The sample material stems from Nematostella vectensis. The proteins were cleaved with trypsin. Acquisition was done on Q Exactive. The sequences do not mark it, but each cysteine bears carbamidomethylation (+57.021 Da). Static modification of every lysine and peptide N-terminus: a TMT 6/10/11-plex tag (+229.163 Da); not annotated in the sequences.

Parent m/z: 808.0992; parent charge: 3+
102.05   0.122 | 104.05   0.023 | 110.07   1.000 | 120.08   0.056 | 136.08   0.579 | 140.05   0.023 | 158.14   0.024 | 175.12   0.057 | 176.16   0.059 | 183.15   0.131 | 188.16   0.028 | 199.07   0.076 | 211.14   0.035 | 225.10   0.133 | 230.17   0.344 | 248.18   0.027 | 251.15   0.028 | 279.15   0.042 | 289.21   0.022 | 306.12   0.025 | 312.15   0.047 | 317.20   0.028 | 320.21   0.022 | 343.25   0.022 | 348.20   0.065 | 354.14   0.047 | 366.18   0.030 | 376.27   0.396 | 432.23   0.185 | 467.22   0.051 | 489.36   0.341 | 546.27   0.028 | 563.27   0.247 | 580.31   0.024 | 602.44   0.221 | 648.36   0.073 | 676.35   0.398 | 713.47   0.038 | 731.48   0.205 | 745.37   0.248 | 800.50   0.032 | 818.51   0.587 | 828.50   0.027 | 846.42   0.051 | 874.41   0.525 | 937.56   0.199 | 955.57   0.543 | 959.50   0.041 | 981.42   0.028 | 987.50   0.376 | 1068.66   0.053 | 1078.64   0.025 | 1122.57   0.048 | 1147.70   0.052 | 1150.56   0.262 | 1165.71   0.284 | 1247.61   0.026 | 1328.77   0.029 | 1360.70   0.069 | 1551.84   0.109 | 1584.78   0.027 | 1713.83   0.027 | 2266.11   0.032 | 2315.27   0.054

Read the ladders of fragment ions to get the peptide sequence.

With a charge of 3+, the precursor at m/z 808.0992 amounts to 2421.276 Da as a neutral molecule.

The y series is read from the C-terminus and starts from water plus a proton (19.018):
y1 376.27: +357.25 = K(+229.16)
y2 489.36: +113.09 = L/I
y3 602.44: +113.08 = L/I
y4 731.48: +129.04 = E
y5 818.51: +87.03 = S
y6 955.57: +137.06 = H
y7 1068.66: +113.09 = L/I
y8 1165.71: +97.05 = P
y9 1328.77: +163.06 = Y
Intact peptide (MH+) less the final y ion: 1093.51 = an unresolved gap

b series read N-terminus first; origin at a proton (1.007):
b1 317.20: +316.19 = S with the terminal +229.16
b2 432.23: +115.03 = D
b(n) 981.42: +549.19 = an unresolved gap

Between the cleavages of b 981.42 and y 1328.77, by the precursor mass: 113.10 = L/I

From these steps alone: SD(549.19 Da)LYPLHSELLK. L stands for leucine or isoleucine, which have the same mass.

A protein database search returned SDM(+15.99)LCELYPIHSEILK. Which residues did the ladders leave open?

Gap 549.19 -> M(+15.99)LC(+57.02)E (549.193)
The whole peptide comes to 2421.269 Da, against 2421.276 measured.

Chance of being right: 99%
Interpreted peaks:
* 102.05 = imm(E)
* 104.05 = imm(M)
* 110.07 = imm(H)
* 136.08 = imm(Y)
* 183.15 = internal PI-CO
* 211.14 = internal PI
* 225.10 = internal HS
* 230.17 = whole tag
* 251.15 = internal IH
* 289.21 = a1+
* 317.20 = b1+
* 348.20 = internal PIH
* 354.14 = internal HSE
* 376.27 = y1+
* 432.23 = b2+
* 467.22 = internal IHSE
* 489.36 = y2+
* 602.44 = y3+
* 713.47 = y4-H2O+
* 731.48 = y4+
* 800.50 = y5-H2O+
* 818.51 = y5+
* 937.56 = y6-H2O+
* 955.57 = y6+
* 981.42 = b6+
* 1068.66 = y7+
* 1147.70 = y8-H2O+
* 1165.71 = y8+
* 1328.77 = y9+